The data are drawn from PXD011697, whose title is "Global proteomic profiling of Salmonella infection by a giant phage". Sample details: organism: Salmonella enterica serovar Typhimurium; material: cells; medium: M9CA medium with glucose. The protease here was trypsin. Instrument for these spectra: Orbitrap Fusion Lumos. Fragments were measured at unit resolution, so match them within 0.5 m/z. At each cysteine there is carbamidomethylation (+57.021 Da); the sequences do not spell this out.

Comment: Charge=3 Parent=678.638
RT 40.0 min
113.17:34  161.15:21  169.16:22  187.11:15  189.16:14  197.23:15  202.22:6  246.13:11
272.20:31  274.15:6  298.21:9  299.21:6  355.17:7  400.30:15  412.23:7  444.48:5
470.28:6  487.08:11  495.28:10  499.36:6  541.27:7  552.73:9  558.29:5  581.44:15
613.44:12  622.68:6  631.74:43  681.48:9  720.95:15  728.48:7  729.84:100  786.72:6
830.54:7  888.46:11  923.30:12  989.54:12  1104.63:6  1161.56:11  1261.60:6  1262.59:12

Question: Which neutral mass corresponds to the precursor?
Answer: Subtract 1.00728 from the m/z and multiply the result by 3: 2032.892 Da.

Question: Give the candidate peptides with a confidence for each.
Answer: (ac)-M(ox)GESNPVTGNTCDNVKPR
Confidence in the match: 0.99

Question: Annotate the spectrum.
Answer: 272.20 = y2; 400.30 = y3; 499.36 = y4; 613.44 = y5; 728.48 = y6; 888.46 = y7; 989.54 = y8; 495.28 = y8^2+; 552.73 = y9^2+; 1261.60 = y11; 631.74 = y11^2+; 729.84 = y13^2+; 786.72 = y14^2+; 923.30 = y17^2+

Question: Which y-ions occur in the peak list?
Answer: y2, y3, y4, y5, y6, y7, y8, y9, y11, y13, y14 and y17.

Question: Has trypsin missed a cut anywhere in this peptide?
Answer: Zero.

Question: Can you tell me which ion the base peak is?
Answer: m/z 729.84 corresponds to y13^2+, i.e. the last 13 residues (PVTGNTCDNVKPR), charge 2+.

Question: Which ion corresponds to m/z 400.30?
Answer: m/z 400.30: y3, the last 3 residues (KPR), charge 1+.